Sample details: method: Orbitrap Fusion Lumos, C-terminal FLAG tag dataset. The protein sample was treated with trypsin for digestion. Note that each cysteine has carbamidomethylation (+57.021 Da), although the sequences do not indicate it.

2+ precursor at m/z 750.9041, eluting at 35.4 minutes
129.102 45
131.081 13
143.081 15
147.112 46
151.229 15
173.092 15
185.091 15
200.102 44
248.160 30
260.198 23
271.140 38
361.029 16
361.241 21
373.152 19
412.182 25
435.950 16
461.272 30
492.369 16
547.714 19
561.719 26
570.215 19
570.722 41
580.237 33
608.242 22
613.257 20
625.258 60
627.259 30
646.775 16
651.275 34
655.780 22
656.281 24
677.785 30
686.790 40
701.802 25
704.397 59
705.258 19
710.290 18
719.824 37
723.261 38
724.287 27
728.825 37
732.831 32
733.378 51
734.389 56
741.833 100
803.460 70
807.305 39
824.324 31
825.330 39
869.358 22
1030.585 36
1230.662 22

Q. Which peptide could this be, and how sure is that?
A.
1. AAQAENIVGSVSNLK, probability 99%

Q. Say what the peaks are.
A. 147.112 y1 +K; 260.198 y2 +L; 461.272 y4 +SN; 704.397 y7 +GSV; 803.460 y8 +V; 1030.585 y10 +NI; 1230.662 y12 +AE; 143.081 b2 +AA; 271.140 b3 +Q; 129.102 y1-H2O